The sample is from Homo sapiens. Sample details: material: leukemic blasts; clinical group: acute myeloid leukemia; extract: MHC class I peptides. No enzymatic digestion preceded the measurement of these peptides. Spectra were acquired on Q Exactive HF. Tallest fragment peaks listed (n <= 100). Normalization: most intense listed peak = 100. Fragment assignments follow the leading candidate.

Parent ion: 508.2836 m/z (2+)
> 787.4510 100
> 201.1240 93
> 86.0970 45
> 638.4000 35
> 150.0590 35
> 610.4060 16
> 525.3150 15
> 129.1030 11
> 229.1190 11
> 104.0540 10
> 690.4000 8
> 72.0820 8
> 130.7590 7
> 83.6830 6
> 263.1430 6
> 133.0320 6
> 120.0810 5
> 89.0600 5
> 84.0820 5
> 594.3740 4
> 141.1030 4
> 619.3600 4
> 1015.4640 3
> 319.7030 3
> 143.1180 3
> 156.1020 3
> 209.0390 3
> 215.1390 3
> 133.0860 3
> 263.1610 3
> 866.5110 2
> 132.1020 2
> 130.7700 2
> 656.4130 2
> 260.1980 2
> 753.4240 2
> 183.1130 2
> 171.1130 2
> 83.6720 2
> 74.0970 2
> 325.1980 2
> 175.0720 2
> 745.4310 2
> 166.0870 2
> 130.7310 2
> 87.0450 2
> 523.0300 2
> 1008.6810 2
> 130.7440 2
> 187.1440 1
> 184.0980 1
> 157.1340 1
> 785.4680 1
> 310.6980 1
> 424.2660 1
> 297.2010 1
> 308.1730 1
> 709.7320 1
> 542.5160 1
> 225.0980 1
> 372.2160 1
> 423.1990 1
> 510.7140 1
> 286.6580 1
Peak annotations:
150.0590 → y1
263.1430 → y2
619.3600 → y5
690.4000 → y6
787.4510 → y7
229.1190 → b2
753.4240 → b7
866.5110 → b8
201.1240 → a2
187.1440 → internal TL-CO
215.1390 → internal TL
325.1980 → internal PAR
424.2660 → internal PARV
525.3150 → internal PARVT
638.4000 → internal PARVTL
72.0820 → immonium V
86.0970 → immonium L/I
104.0540 → immonium M
Best match: DIPARVTLM
Confidence: 0.99
Other possibilities: none in contention
Mods: none | Formula: C44H78N12O13S | Theoretical neutral mass: 1014.5532 Da | Precursor error: -0.5 ppm | Share of listed intensity explained: 74% | Backbone bonds with an ion: 5 of 8 | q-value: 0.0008 | Organism: Homo sapiens